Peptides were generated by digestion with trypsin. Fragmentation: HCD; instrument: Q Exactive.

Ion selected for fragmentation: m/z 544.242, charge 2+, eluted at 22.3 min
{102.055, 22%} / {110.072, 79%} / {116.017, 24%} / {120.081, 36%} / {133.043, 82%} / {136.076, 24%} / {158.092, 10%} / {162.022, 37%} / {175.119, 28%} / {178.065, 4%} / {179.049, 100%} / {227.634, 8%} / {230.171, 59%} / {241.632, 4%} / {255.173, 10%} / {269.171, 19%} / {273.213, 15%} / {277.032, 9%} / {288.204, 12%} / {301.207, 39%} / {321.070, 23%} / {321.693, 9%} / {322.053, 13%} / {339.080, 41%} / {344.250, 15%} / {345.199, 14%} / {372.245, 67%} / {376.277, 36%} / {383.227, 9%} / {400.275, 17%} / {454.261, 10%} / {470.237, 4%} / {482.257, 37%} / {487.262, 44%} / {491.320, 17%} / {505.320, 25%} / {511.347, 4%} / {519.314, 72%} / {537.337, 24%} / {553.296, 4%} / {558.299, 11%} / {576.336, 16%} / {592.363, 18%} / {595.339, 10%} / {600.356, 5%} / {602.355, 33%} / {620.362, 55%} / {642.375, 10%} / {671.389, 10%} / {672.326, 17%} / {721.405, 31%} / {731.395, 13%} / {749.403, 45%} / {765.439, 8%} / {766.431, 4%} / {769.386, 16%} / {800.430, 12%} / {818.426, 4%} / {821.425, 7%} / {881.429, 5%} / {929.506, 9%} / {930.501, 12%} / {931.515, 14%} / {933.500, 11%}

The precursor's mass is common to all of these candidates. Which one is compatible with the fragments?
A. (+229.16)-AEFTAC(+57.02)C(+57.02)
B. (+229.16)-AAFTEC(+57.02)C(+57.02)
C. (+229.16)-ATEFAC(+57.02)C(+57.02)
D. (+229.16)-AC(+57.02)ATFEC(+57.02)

B = (+229.16)-AAFTEC(+57.02)C(+57.02).

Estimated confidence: 99%
Fragment ions: 179.05 [y1], 339.08 [y2], 301.21 [b1], 372.25 [b2], 519.31 [b3], 620.36 [b4], 749.40 [b5], 321.07 [y2-H2O], 602.36 [b4-H2O], 731.40 [b5-H2O], 273.21 [a1], 344.25 [a2], 491.32 [a3], 592.36 [a4], 721.41 [a5], 102.06 [immonium E], 120.08 [immonium F], 133.04 [immonium C(cam)], 230.17 [whole tag]